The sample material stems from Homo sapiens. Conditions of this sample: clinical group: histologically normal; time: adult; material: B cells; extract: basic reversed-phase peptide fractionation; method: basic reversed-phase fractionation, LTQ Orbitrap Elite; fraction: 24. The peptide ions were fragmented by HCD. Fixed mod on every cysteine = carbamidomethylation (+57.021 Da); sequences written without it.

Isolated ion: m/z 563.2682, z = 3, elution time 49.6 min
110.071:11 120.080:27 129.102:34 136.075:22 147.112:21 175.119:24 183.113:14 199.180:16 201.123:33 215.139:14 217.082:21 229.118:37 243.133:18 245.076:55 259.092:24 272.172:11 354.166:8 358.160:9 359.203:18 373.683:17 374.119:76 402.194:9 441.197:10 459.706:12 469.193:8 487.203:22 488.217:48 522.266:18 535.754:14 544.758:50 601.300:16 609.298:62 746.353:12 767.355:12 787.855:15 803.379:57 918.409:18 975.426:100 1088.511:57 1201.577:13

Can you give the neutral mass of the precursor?
1686.783 Da, where the mass equals 3 times (m/z − 1.00728).

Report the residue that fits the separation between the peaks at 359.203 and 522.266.
The difference is 163.063, which corresponds to tyrosine (Y), residue mass 163.063.

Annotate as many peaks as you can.
ion	m/z
y1	175.119
y2	272.172
y3	359.203
y4	522.266
y5	609.298
y6	746.353
y6(2+)	373.683
y7	803.379
y7(2+)	402.194
y8	918.409
y8(2+)	459.706
y9	975.426
y9(2+)	488.217
y10	1088.511
y10(2+)	544.758
y11(2+)	601.300
y14(2+)	787.855
b2	229.118
b3	358.160
b4	487.203
y10-18(2+)	535.754
b4-18	469.193
a2	201.123
int. EL-28	215.139
int. DE-28	217.082
int. EL	243.133
int. DE	245.076
int. EE	259.092
int. DEE	374.119
immonium H	110.071
immonium Y	136.075

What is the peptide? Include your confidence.
IDEELLGDGHSYSPR 99%

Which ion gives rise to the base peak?
m/z 975.426 is identified as y9, representing the last 9 residues (GDGHSYSPR), charge 1+.